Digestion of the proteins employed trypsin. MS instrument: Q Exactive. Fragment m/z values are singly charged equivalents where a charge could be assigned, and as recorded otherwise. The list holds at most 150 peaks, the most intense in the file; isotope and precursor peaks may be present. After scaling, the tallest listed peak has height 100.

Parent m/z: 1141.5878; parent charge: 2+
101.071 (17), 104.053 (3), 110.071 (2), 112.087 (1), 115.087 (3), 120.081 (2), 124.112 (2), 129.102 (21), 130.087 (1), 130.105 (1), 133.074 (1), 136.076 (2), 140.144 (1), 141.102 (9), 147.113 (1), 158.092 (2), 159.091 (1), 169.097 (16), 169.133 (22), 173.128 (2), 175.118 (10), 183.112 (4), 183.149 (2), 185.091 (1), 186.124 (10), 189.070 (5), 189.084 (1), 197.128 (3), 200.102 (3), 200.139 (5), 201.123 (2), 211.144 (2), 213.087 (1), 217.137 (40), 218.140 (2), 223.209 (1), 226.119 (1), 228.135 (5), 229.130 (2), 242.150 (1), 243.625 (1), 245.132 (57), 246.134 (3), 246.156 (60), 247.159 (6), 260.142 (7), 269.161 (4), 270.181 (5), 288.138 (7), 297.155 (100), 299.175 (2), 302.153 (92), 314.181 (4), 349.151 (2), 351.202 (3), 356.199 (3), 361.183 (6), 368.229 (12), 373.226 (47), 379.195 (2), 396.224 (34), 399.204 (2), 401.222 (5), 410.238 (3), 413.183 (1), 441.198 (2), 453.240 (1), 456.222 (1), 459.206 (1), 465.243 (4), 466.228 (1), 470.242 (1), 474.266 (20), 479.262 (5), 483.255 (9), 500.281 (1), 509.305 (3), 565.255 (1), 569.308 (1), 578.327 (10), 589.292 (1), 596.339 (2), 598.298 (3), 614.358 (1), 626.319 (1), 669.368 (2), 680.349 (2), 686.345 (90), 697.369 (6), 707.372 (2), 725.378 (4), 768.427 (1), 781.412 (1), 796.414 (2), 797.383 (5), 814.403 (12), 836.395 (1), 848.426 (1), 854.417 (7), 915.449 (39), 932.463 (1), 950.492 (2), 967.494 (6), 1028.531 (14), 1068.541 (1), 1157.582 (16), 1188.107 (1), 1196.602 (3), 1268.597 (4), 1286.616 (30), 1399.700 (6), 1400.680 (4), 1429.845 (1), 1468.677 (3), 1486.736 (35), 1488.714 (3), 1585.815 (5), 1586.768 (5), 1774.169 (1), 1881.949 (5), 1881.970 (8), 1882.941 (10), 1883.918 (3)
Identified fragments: 175.12 y1, 246.16 y2, 361.18 y3, 474.27 y4, 589.29 y5, 686.35 y6, 814.40 y7, 915.45 y8, 1028.53 y9, 1157.58 y10, 1286.62 y11, 1399.70 y12, 1486.74 y13, 1585.82 y14, 1881.95 y17, 245.13 b2, 302.15 b3, 401.22 b4, 569.31 b6, 697.37 b7, 158.09 y1-17, 229.13 y2-17, 797.38 y7-17, 1268.60 y11-18, 848.43 y15-18(2+), 680.35 b7-17, 217.14 a2, 373.23 a4, 141.10 internal-PA-28, 169.10 internal-PA, 169.13 internal-VP-28, 173.13 internal-SI-28, 183.11 internal-SI-18, 185.09 internal-PD-28, 189.07 internal-MG, 197.13 internal-VP, 200.10 internal-AQ, 200.14 internal-QV-28, 201.12 internal-SI, 213.09 internal-PD, 226.12 internal-QP, 228.14 internal-QV, 288.14 internal-MGV, 297.16 internal-PAQ, 396.22 internal-VPAQ, 441.20 internal-PDLD, 459.21 internal-SIEE, 483.26 internal-PAQVS, 596.34 internal-PAQVSI, 101.07 Q immonium, 104.05 M immonium, 112.09 R-17 immonium, 218.14 a2+i, 246.13 b2+i, 247.16 y2+i, 1882.94 y17+i
Putative IDs: {"LMGVPAQVSIEEITQPDLDAR": "near certain, 99%"}
PTMs: none | Elemental formula: C98H164N26O34S | Calculated mass: 2281.1624 Da | Explained intensity: 81% | Backbone bonds with an ion: 18 of 20 | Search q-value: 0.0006